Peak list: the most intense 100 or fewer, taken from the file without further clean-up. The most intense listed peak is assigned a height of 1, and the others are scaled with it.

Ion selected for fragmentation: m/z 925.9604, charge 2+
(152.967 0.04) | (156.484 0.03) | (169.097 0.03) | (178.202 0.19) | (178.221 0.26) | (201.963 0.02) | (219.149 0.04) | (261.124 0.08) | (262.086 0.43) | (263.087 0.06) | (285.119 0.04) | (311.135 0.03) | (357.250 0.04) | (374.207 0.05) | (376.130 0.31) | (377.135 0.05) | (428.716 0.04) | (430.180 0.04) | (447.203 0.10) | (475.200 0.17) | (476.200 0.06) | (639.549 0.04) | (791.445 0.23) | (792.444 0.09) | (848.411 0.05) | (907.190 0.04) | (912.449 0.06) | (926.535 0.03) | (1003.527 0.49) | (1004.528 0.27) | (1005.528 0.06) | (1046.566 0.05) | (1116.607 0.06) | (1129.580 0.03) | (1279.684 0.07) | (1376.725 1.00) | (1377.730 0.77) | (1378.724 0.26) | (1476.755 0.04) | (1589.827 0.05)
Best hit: TC[+57.0215]NVPYIPN[+0.9840]GVYSPLR - 90%
Molecular formula: C83H127N21O25S
Calculated mass: 1849.9033 Da
Matched intensity: 80%
Cleavages seen: 7 of 15
Order not fixed by the main ion series: T1-C2, P8-N9, G10-R16
Peak identities: 261.12 = int PY, 262.09 = b2, 263.09 = b2 13C, 374.21 = int PYI, 376.13 = b3, 377.14 = b3 13C, 447.20 = a4, 475.20 = b4, 476.20 = b4 13C, 791.45 = y7, 792.44 = y7 13C, 1003.53 = y9, 1004.53 = y9 13C, 1005.53 = y9 13C2, 1116.61 = y10, 1279.68 = y11, 1376.73 = y12, 1377.73 = y12 13C, 1378.72 = y12 13C2, 1589.83 = y14

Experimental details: The sample is from Macaca mulatta. Experimental condition: material: depleted plasma; health: cortical injury of primary motor cortex; time: 14 days after injury (before second infusion). Digestion of the proteins employed trypsin. For these measurements the instrument was Orbitrap Fusion Lumos and fragmentation was done by HCD.